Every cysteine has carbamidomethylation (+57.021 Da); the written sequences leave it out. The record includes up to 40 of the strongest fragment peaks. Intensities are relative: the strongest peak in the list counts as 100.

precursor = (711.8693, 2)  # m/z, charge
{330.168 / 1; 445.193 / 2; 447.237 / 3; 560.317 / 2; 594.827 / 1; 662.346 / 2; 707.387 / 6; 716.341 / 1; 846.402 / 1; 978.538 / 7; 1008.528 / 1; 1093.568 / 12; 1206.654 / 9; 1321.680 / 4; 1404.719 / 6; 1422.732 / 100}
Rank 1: TDIDGK(hib)FLYHK, probable
Formula: C66H99N15O20; Mass error: +3.5 ppm; Share of listed intensity explained: 94%; Bond coverage: 7 of 10; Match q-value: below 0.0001; Source protein: Protein AMBP (Ambp, Q07456); Organism: Mus musculus; Measured neutral mass: 1421.724 Da
Peaks accounted for: b3 (330.168); b4 (445.193); y3 (447.237); y4 (560.317); y9-H2O²⁺ (594.827); y5 (707.387); b6 (716.341); y7 (978.538); y8 (1093.568); y9 (1206.654); y10 (1321.680); prec (1422.732)

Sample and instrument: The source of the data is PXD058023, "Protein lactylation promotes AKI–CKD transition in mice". The sample analysed here came from Mus musculus. Sample conditions: material: kidney. The proteins were cleaved with trypsin. Note that the instrument was timsTOF Pro. The peak lists were processed by MaxQuant, which moves fragments of known charge to their 1+ m/z.